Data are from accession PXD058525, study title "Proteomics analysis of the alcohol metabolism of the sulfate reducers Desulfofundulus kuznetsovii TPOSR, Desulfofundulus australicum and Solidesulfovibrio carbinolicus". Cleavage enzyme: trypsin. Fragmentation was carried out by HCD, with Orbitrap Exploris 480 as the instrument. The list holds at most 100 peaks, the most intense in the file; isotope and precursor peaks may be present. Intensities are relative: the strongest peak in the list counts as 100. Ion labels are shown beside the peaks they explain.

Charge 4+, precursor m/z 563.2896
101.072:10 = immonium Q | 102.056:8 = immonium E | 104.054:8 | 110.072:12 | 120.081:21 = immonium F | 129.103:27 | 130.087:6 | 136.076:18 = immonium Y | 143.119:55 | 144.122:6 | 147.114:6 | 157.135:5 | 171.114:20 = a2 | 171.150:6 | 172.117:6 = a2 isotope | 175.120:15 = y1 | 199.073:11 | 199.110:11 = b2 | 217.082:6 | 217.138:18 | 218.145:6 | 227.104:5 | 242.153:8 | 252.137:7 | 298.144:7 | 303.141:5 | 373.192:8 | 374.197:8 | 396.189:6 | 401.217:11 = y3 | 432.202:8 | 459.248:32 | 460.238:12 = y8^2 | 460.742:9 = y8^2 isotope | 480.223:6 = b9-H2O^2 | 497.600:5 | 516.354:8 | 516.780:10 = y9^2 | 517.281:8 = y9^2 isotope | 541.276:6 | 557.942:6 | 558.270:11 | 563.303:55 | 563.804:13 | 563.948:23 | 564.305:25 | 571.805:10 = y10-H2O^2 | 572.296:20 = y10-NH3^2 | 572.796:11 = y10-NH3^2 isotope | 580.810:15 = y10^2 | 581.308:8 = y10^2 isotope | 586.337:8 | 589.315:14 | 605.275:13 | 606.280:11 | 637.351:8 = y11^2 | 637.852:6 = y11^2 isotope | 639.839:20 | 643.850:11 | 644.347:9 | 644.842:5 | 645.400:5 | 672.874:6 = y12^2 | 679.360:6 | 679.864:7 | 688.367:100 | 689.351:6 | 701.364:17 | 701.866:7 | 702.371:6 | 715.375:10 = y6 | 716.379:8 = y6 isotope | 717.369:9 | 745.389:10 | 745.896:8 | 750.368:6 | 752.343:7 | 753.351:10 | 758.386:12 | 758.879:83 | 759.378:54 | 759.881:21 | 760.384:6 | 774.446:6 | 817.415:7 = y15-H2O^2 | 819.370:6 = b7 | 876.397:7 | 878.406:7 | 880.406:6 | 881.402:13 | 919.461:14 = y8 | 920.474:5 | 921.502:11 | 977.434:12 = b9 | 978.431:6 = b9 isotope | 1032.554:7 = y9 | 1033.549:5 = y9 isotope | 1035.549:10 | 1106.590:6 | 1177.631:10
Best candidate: TPERDGYSAIQLGFGEKPER
Confidence: 99%
Formula: C98H152N28O33; Monoisotopic mass: 2249.1077 Da; Precursor error: +9.6 ppm; Bond coverage: 10 of 19; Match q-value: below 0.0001; Precursor neutral mass: 2249.129 Da